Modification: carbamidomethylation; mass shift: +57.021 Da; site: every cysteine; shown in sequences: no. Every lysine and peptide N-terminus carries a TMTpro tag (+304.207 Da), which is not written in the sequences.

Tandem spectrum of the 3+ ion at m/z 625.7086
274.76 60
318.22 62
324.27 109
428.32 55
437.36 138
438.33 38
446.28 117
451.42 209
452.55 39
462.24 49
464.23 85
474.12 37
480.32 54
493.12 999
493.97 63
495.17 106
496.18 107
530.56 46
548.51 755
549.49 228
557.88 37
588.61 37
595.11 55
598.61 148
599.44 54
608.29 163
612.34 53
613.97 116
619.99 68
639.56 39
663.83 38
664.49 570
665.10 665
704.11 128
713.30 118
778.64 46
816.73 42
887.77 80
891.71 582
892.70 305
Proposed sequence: VSATDLPPELPK
Reliability: confident, 99%
Could also be: none found
Modified residues: only the fixed ones
Formula: C73[13C]14H145N15[15N]4O25
Monoisotopic mass: 1874.1010 Da
Share of listed intensity explained: 67%
Measured neutral mass: 1874.104 Da
Peak annotations:
493.12	y6^2+
548.51	y2
891.71	b6
664.49	b10^2+
892.70	b6 isotope
451.42	y1
608.29	b9^2+
437.36	b6-H2O^2+
704.11	b11-H2O^2+
713.30	b11^2+
446.28	b6^2+
495.17	b7^2+
887.77	y5
619.99	parent-H2O^3+
778.64	b5
530.56	y2-H2O
452.55	y1 isotope

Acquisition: Sampled organism(s): Homo sapiens. Recorded for this sample: strain: Ramos; material: cells. Protease: trypsin. Fragmentation mode: CID. Fragment masses are of low resolution, good to about 0.5 m/z.